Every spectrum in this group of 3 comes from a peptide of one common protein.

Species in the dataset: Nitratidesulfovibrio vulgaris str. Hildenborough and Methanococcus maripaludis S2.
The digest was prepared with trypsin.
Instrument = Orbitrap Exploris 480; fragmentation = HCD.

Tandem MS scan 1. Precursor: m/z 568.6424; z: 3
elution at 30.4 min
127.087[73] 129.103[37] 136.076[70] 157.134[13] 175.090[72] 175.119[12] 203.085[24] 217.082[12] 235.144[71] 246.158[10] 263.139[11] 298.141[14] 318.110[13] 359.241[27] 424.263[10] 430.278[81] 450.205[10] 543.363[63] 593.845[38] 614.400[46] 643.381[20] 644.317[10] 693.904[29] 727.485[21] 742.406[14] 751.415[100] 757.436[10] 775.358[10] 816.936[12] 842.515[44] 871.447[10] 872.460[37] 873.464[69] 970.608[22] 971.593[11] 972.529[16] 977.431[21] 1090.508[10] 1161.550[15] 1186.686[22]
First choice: AMDTVSEKDLAIALAR (99%)
Fragment matches: y14++ 751.415 | y4 430.278 | a2 175.090 | y5 543.363 | y6 614.400 | y8 842.515 | y11++ 593.845 | y13++ 693.904 | y3 359.241 | b2 203.085 | y9 970.608 | y11 1186.686 | y7 727.485 | b9 977.431 | y12++ 643.381 | b11 1161.550 | y14-H2O++ 742.406 | b3 318.110 | y15++ 816.936 | y1 175.119 | internal DT 217.082 | b10 1090.508 | y2 246.158

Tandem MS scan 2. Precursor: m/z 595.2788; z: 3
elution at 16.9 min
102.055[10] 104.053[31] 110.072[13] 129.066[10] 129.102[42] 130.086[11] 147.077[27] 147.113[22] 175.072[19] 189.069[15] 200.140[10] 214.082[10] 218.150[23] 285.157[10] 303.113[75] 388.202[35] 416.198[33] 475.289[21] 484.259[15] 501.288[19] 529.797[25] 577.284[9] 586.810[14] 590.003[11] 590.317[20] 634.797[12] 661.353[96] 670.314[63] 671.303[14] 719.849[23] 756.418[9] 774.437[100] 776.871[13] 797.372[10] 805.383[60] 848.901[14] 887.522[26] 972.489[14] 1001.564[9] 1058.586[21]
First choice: SSGNVADRYFQSGHMK (99%)
Fragment matches: y11++ 670.314 | y14++ 805.383 | y1-H2O 129.102 | immonium M 104.053 | a2 147.077 | y12++ 719.849 | y1 147.113 | b2 175.072 | y15++ 848.901 | immonium H 110.072 | y13++ 776.871 | y10++ 634.797 | y1-NH3 130.086 | b3-H2O 214.082 | internal NVA 285.157 | y9++ 577.284

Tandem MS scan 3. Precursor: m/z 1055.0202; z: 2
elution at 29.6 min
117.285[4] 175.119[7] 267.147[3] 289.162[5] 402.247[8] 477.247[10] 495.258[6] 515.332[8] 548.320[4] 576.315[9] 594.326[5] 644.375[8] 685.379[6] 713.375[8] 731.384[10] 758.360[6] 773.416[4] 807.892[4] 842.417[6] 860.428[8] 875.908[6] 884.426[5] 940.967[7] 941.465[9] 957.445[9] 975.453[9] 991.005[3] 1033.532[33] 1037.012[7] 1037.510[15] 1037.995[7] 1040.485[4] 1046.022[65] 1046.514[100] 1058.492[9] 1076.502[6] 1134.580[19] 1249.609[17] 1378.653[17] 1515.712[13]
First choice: EVLH[Oxidation]VHEDTPYEEILNR (90%)
Fragment matches: p-NH3++ 1046.514 | p-H2O++ 1046.022 | y8 1033.532 | y9 1134.580 | y10 1249.609 | y11 1378.653 | y12 1515.712 | b4-H2O 477.247 | b6 731.384 | b8 975.453 | y15++ isotope 941.465 | b5-H2O 576.315 | b8-H2O 957.445 | b9-H2O 1058.492 | b6-H2O 713.375 | y5 644.375 | y4 515.332 | y3 402.247 | b7 860.428 | y15++ 940.967 | y1 175.119 | y12++ 758.360 | b7-H2O 842.417 | b4 495.258 | b9 1076.502 | y14-NH3++ 875.908 | b5 594.326 | y2 289.162 | y14++ 884.426 | y6 773.416 | y13++ 807.892 | internal LH[Oxidation] 267.147

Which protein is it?
Inosine-5'-monophosphate dehydrogenase (guaB, Q6M0Y5, Methanococcus maripaludis).

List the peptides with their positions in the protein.
AMDTVSEKDLAIALAR (55-70), EVLHVHEDTPYEEILNR (163-179), SSGNVADRYFQSGHMK (403-418).

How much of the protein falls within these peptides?
Coverage: 49 of 500 residues, 10%.